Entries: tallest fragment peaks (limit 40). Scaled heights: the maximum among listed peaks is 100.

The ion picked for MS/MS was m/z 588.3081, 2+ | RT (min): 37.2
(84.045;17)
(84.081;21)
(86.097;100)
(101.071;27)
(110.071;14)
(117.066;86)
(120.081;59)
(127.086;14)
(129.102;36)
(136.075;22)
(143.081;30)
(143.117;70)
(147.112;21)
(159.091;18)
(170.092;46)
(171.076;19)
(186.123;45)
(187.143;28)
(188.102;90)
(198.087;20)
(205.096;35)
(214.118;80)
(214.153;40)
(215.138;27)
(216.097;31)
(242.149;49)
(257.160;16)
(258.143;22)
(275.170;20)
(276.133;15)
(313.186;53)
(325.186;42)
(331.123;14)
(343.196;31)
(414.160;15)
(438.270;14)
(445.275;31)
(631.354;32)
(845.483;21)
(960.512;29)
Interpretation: (+57.02)-SADTLWGIQK
Estimated probability: 70%
Precursor neutral mass: 1174.602 Da
Explained peaks:
(84.045;17) imm. Q-17
(84.081;21) imm. K-17
(86.097;100) imm. L/I
(101.071;27) imm. Q
(110.071;14) ?
(117.066;86) a_1
(120.081;59) ?
(127.086;14) ?
(129.102;36) y_1-18
(136.075;22) ?
(143.081;30) ?
(143.117;70) ?
(147.112;21) y_1
(159.091;18) imm. W
(170.092;46) ?
(171.076;19) ?
(186.123;45) ?
(187.143;28) ?
(188.102;90) a_2
(198.087;20) b_2-18
(205.096;35) ?
(214.118;80) ?
(214.153;40) ?
(215.138;27) ?
(216.097;31) b_2
(242.149;49) ?
(257.160;16) y_2-18
(258.143;22) y_2-17
(275.170;20) y_2
(276.133;15) ?
(313.186;53) ?
(325.186;42) ?
(331.123;14) b_3
(343.196;31) ?
(414.160;15) b_4-18
(438.270;14) ?
(445.275;31) y_4
(631.354;32) y_5
(845.483;21) y_7
(960.512;29) y_8

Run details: The sample: material: liver. Proteins were subjected to digestion with trypsin. Precursors were fragmented using HCD.